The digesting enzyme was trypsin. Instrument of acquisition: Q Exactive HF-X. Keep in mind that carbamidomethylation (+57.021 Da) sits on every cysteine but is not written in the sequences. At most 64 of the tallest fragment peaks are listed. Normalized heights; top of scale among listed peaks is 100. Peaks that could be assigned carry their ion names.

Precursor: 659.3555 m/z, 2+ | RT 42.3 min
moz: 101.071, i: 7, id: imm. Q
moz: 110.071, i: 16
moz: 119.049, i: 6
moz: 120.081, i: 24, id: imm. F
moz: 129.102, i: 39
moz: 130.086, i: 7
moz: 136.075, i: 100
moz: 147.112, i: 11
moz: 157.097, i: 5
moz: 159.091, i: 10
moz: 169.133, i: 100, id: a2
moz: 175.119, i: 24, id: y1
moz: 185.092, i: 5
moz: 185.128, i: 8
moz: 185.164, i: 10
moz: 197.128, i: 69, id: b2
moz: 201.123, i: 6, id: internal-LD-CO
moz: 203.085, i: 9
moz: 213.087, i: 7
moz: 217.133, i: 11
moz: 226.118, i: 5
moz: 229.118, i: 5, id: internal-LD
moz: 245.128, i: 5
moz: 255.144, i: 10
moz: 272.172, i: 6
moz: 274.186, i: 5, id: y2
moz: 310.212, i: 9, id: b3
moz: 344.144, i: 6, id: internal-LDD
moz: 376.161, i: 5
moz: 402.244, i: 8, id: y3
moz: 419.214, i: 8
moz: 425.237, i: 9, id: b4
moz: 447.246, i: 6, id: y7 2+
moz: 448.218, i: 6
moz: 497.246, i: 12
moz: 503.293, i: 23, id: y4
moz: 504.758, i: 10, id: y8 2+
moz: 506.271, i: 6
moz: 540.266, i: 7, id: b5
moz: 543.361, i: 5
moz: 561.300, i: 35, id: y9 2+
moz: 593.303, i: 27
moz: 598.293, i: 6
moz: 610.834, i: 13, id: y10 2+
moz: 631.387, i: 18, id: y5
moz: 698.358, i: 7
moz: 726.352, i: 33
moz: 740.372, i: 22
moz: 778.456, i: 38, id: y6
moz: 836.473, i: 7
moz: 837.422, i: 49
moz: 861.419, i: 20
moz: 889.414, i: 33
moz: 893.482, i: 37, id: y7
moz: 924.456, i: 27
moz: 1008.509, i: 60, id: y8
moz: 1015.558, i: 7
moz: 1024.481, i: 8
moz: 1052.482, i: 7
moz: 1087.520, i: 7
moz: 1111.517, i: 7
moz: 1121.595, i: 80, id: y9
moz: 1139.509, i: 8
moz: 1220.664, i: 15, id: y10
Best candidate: PVLDDFKTQVR (90%)
Formula: C59H96N16O18
Calculated monoisotopic mass: 1316.7089 Da
Explained intensity: 51%
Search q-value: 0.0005
Measured neutral mass: 1316.696 Da
Specificity: one end was not made by the enzyme
Residues whose order the peaks leave open: none